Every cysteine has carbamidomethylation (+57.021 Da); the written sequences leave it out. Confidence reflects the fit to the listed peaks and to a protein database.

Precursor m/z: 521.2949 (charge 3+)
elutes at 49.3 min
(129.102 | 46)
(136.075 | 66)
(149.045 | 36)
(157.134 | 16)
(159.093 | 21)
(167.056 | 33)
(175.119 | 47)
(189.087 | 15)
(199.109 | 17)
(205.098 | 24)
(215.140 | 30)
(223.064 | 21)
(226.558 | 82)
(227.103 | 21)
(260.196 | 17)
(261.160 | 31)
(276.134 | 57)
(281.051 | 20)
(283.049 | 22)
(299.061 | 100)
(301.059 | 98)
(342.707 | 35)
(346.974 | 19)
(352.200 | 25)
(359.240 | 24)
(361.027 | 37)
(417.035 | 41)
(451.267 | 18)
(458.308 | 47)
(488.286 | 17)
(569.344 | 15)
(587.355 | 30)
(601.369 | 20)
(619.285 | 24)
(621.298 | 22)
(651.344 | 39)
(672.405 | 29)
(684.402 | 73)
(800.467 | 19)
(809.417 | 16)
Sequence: LTHVAEINPEVLAR
Estimated confidence: 0.99
Mods: none
Mass error: +0.3 ppm
Precursor neutral mass: 1560.863 Da
Interpreted peaks: 175.119 is y1, 215.140 is b2, 342.707 is y6++, 352.200 is b3, 359.240 is y3, 451.267 is b4, 458.308 is y4, 569.344 is y5-H2O, 587.355 is y5, 651.344 is b6, 684.402 is y6

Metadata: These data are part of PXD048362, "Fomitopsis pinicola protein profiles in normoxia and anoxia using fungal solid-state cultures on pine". Taxonomy: Fomitopsis pinicola. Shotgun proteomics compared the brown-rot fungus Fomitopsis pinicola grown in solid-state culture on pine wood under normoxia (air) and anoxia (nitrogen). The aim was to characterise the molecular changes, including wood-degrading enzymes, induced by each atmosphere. Enzyme used for proteolysis: trypsin. Acquisition was done on Orbitrap Exploris 480.